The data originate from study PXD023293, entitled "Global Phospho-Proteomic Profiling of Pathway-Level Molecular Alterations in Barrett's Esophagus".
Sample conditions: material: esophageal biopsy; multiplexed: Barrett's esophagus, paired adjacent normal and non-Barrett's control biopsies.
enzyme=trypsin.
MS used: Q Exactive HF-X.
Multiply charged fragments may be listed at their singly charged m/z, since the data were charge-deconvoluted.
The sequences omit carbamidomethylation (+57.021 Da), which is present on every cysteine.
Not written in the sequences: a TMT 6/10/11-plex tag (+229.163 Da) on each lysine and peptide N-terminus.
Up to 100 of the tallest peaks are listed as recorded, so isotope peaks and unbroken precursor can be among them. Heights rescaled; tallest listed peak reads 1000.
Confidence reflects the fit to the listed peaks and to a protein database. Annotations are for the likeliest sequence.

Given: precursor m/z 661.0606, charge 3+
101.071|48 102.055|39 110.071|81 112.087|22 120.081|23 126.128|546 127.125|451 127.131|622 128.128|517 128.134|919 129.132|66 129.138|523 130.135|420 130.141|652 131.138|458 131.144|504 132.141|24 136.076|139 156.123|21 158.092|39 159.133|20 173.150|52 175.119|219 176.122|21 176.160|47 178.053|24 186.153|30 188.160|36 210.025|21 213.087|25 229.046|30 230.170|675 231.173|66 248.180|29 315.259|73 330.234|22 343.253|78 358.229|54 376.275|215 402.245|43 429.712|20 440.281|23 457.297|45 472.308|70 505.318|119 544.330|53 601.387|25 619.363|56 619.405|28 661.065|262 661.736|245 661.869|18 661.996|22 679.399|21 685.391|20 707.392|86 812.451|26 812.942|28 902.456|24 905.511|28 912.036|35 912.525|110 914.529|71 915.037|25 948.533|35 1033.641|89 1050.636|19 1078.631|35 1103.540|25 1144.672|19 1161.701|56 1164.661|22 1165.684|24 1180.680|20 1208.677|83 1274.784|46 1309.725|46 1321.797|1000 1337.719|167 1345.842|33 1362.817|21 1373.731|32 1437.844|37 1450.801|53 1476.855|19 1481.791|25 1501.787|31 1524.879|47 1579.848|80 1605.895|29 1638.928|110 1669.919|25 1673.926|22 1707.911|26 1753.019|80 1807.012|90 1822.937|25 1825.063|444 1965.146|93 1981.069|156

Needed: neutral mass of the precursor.
1980.160 Da, obtained as 3 × (m/z − 1.00728).

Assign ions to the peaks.
tag reporter	128.134
cleaved tag	230.170
tag reporter	130.141
tag reporter	127.131
tag reporter	126.128
tag reporter	129.138
tag reporter	128.128
tag reporter	131.144
tag reporter	131.138
tag reporter	127.125
tag reporter	130.135
p^3	661.065
y1	376.275
immonium Y	136.076
y2	505.318
y10	1638.928
y5	1033.641
b4	707.392
b1	343.253
a1	315.259
tag reporter	129.132
cleaved tag isotope	231.173
y3	619.363
y6	1161.701
b3	544.330
immonium Q	101.071
y9	1524.879
y7	1274.784
b2	457.297
immonium E	102.055
y8	1437.844
b6	948.533
b10	1605.895
tag reporter isotope	132.141
b8	1362.817
a4	679.399
b9	1476.855
y6-NH3	1144.672

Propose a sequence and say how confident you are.
LNSYIQGKNEK, firm

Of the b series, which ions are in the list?
b1, b2, b3, b4, b6, b8, b9 and b10.